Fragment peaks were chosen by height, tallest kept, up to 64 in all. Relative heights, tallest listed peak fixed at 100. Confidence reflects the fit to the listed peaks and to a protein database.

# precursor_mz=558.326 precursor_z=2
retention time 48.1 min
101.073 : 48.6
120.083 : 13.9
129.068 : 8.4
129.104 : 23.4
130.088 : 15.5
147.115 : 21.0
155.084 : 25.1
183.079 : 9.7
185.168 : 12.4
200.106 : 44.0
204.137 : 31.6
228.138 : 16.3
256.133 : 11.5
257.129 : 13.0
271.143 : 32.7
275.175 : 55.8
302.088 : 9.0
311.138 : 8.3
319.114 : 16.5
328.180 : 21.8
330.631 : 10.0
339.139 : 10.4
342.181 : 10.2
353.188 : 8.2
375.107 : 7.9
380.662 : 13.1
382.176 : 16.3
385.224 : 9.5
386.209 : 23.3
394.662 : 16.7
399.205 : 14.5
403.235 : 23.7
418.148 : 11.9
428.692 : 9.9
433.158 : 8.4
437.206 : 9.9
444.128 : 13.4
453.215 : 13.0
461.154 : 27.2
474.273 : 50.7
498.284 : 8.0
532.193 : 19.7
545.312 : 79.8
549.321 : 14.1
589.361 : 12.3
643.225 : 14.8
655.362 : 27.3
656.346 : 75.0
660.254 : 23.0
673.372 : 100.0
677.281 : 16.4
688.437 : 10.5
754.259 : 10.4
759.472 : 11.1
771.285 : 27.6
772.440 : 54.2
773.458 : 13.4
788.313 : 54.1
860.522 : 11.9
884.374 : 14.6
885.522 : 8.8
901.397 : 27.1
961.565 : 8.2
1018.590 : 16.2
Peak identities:
- 147.115: y1
- 589.361: y5
- 688.437: y6
- 759.472: y7
- 860.522: y8
- 961.565: y9
- 1018.590: y10
- 155.084: b2
- 256.133: b3
- 129.104: y1-H2O
- 130.088: y1-NH3
- 228.138: a3
- 549.321: parent-H2O^2+
Best candidate: PGTTAVTELVK
Confidence in the match: 90%
Modified residues: none
Formula: C49H86N12O17
Matched intensity: 14%
Backbone bonds with an ion: 7 of 10
Observed mass: 1114.637 Da
Termini: one end was not made by the enzyme
Stretches of unproven order: T7-V10

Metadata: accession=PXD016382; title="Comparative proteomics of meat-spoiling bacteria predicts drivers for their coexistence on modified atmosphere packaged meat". Experimental condition: material: bacterial cells; medium: meat simulation medium; time: exponential growth phase. Cleaved with trypsin. MS/MS on Q Exactive HF-X, fragmentation by HCD.